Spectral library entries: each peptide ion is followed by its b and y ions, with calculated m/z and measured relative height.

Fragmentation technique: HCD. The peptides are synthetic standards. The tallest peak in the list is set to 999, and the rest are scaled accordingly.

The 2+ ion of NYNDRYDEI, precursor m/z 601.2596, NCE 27
132.102 240 y1
261.145 60 y2
278.114 200 b2
695.336 70 y5
810.363 210 y6
924.406 999 y7
941.375 280 b7
1070.417 330 b8

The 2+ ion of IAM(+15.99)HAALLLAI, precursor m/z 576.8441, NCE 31
132.102 240 y1
185.128 120 b2
203.139 380 y2
306.152 10 b6++
316.223 20 y3
332.164 10 b3
362.694 90 b7++
419.236 170 b8++
469.223 20 b4
475.778 30 b9++
540.260 130 b5
611.297 280 b6
724.381 739 b7
837.465 999 b8
950.549 230 b9
1021.586 70 b10

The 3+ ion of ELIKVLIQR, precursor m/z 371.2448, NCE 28
175.119 160 y1
208.634 40 y3++
243.134 20 b2
265.176 20 y4++
303.178 629 y2
378.758 230 y6++
416.262 999 y3
435.300 80 y7++
491.842 10 y8++
529.346 410 y4
583.381 20 b5
628.414 340 y5
696.465 10 b6
756.509 40 y6

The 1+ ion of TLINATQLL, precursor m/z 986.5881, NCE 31
132.102 160 y1
215.139 999 b2
328.223 460 b3
373.245 160 y3
442.266 390 b4
474.292 140 y4
513.303 949 b5
614.351 360 b6
742.409 360 b7
855.493 370 b8

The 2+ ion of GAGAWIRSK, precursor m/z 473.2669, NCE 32
129.066 290 b2
147.113 90 y1
186.087 470 b3
234.145 60 y2
257.124 170 b4
345.208 280 y5++
380.727 210 y6++
390.246 230 y3
409.238 619 y7++
443.204 90 b5
444.756 200 y8++
503.330 619 y4
556.288 20 b6
689.409 999 y5
712.389 30 b7
760.446 150 y6
817.468 539 y7

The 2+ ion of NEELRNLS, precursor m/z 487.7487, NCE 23
106.050 110 y1
219.134 60 y2
244.093 579 b2
333.177 10 y3
366.206 10 y6++
373.135 200 b3
378.685 190 b6++
430.727 50 y7++
435.227 280 b7++
486.219 40 b4
489.278 250 y4
602.362 440 y5
642.321 70 b5
731.405 999 y6
756.363 370 b6
860.447 90 y7
869.448 80 b7